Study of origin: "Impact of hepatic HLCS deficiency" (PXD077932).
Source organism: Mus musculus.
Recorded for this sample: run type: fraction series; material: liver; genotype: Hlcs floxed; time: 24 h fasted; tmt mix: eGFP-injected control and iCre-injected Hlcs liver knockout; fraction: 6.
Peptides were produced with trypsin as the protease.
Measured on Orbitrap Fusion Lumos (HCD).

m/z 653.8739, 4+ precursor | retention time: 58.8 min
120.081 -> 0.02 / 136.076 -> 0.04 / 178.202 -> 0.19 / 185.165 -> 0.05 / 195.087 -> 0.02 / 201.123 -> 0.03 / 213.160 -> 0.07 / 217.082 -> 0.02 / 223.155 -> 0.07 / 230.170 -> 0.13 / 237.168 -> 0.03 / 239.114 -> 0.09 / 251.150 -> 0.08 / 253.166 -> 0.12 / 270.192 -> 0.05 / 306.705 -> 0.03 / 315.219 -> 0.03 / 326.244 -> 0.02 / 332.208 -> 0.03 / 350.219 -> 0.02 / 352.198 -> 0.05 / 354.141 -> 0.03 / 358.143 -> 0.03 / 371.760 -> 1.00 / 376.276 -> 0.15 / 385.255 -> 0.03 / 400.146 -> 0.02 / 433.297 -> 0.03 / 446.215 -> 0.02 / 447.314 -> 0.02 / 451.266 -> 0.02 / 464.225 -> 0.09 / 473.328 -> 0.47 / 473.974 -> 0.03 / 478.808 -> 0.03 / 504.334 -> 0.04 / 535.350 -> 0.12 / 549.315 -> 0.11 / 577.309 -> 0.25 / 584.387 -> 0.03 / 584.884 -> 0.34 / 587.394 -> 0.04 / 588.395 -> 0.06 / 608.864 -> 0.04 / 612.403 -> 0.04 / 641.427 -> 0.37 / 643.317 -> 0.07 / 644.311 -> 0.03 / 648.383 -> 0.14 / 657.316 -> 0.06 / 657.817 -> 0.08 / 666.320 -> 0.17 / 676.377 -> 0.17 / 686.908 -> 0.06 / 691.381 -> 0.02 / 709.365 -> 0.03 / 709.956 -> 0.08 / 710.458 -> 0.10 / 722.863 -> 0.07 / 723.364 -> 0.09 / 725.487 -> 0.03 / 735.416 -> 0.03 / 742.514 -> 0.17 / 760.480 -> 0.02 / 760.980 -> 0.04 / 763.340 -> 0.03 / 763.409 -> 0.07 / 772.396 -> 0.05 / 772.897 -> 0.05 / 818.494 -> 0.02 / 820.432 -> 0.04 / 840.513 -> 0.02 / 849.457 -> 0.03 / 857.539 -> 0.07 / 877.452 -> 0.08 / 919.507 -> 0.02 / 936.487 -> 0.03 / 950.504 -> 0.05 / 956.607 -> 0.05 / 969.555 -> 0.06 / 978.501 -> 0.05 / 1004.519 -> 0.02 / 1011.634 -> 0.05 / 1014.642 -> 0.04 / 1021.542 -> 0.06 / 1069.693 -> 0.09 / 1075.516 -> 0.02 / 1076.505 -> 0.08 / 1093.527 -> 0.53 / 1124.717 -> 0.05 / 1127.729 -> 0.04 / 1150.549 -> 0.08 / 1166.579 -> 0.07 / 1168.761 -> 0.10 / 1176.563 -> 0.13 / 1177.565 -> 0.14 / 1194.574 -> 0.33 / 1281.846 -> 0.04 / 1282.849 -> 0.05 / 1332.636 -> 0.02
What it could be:
#1 RGYSLVSGGTDTHLVLVDLRPK(+229.16) - 0.99
Modified residues: a TMT 6/10/11-plex tag on K22
Chemical formula: C113[13C]4H195N32[15N]O34
Monoisotopic mass: 2611.4649 Da
Mass error: +0.6 ppm
Backbone bonds with an ion: 18 of 21
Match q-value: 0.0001
From protein: Serine hydroxymethyltransferase, mitochondrial (Shmt2, Q9CZN7)
Residues: 368-389
Organism: Mus musculus
Order taken from the database: R1-S4
Assignments: 136.076 is Imm-Y, 185.165 is int LV-CO, 201.123 is int SL, 213.160 is int LV, 217.082 is int TD, 223.155 is int HL-CO, 230.170 is whole tag, 237.168 is y2(2+), 239.114 is int TH, 251.150 is int HL, 270.192 is int LR, 306.705 is y3-NH3(2+), 315.219 is y3(2+), 326.244 is int LVL, 350.219 is int HLV, 352.198 is int THL, 354.141 is int DTH, 371.760 is y4(2+), 376.276 is y1, 446.215 is b4-H2O, 451.266 is int THLV, 464.225 is b4, 473.328 is y2, 478.808 is y6(2+), 535.350 is y7(2+), 549.315 is a5, 577.309 is b5, 584.884 is y8(2+), 612.403 is y3-NH3, 641.427 is y9(2+), 648.383 is a6, 657.316 is b13-H2O(2+), 657.817 is b13-H2O(2+)+i, 666.320 is b13(2+), 676.377 is b6, 709.956 is y10(2+), 710.458 is y10(2+)+i, 722.863 is b14(2+), 723.364 is b14(2+)+i, 725.487 is y4-NH3, 735.416 is a7, 742.514 is y4, 760.480 is y11(2+), 760.980 is y11(2+)+i, 763.409 is b7, 772.396 is b15(2+), 772.897 is b15(2+)+i, 820.432 is b8, 840.513 is y5-NH3, 849.457 is a9, 857.539 is y5, 877.452 is b9, 950.504 is a10, 956.607 is y6, 978.501 is b10, 1069.693 is y7, 1075.516 is b11-H2O, 1076.505 is b11-NH3, 1093.527 is b11, 1166.579 is a12, 1168.761 is y8, 1176.563 is b12-H2O, 1177.565 is b12-H2O+i, 1194.574 is b12, 1281.846 is y9, 1282.849 is y9+i